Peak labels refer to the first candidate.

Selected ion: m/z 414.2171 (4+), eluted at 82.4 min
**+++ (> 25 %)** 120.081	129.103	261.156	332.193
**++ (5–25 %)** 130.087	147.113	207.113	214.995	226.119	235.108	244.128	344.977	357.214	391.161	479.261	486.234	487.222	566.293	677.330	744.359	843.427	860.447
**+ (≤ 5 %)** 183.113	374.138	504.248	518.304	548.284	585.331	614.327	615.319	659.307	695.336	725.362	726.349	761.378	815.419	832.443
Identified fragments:
y1	147.113
y2	261.156
y3	332.193
y4	479.261
y5	566.293
y6	695.336
b3	391.161
b4	504.248
b6	761.378
b7	860.447
y1-18	129.103
y1-17	130.087
y2-17	244.128
y5-18	548.284
y6-18	677.330
b3-17	374.138
b4-18	486.234
b4-17	487.222
b5-18	614.327
b5-17	615.319
b6-17	744.359
b7-17	843.427
internal SF-28	207.113
internal SF	235.108
internal KEV	357.214
immonium F	120.081
Interpretation: QDFLKEVVESFANK
Posterior probability: 0.99
Protein match: E3 SUMO-protein ligase RanBP2 (Ranbp2, Q9ERU9)
Measured neutral mass: 1652.839 Da

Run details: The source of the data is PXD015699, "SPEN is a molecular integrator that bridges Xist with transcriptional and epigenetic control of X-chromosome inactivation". Taxonomy: Mus musculus. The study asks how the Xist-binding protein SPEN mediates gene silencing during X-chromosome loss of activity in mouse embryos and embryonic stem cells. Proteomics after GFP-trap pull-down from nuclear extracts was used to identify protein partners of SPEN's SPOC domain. Sample conditions: material: nuclear extract; extract: GFP-trap immunoprecipitate. Digest: trypsin. Data were collected with HCD fragmentation on Q Exactive HF-X.